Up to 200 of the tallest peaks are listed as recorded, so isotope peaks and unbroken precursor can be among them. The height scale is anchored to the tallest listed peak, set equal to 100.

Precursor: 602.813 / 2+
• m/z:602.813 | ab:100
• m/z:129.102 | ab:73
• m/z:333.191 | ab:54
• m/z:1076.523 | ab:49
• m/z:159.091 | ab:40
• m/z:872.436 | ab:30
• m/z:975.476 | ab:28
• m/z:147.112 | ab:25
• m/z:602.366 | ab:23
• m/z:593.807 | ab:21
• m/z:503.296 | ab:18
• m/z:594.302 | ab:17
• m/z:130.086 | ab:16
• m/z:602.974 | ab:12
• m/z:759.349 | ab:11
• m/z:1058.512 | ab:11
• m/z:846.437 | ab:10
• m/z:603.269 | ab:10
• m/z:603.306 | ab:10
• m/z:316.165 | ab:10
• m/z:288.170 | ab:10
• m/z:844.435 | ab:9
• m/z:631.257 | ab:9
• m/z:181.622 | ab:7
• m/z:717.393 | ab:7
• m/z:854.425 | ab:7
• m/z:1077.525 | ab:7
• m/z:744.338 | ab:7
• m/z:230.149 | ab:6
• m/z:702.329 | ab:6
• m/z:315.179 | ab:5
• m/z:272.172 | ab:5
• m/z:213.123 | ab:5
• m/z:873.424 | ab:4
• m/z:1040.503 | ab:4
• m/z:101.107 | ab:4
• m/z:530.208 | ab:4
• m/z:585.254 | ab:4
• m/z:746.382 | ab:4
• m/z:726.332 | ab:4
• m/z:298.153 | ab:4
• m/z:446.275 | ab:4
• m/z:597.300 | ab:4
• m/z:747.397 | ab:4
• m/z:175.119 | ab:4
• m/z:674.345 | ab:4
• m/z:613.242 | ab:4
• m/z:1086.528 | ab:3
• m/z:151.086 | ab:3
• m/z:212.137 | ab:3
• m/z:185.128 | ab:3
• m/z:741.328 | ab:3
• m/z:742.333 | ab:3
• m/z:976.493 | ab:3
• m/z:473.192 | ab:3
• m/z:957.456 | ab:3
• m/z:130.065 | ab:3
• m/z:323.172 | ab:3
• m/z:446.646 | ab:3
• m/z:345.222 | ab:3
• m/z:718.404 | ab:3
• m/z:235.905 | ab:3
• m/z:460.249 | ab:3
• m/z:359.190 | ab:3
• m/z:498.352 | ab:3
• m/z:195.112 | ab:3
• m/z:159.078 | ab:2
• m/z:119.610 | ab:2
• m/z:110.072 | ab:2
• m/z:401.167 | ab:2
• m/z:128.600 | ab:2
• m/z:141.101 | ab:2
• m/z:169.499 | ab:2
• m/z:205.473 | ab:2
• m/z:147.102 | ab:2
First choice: KTEEDVGIWK (prob. 0.99)
Modifications: none
Matched intensity: 73%
Bonds covered: 8 of 9
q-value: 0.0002
Measured neutral mass: 1203.611 Da
Residues whose order the peaks leave open: D5-V6
Fragment annotation: 602.813: precursor^2, 129.102: y1-18, 333.191: y2, 1076.523: y9, 159.091: Imm-W, 872.436: b8, 975.476: y8, 147.112: y1, 593.807: precursor-18^2, 503.296: y4, 130.086: y1-17, 759.349: b7, 1058.512: b9, 846.437: y7, 316.165: y2-17, 844.435: a8, 717.393: y6, 854.425: b8-18, 1077.525: y9 13C, 230.149: b2, 702.329: b6, 315.179: y2-18, 213.123: b2-17, 1040.503: b9-18, 101.107: a1, 585.254: b5-18, 446.275: y3, 212.137: b2-18, 359.190: b3, 401.167: EDVG internal

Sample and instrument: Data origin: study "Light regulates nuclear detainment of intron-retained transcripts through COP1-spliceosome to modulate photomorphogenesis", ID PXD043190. The biological source of the sample is Arabidopsis thaliana. Sample details: genotype: DCS3 overexpression (HA tag); treatment: immunoprecipitation bait DCS3 (HA tag). Cleavage enzyme: trypsin. MS instrument: Orbitrap Fusion | fragmentation: HCD.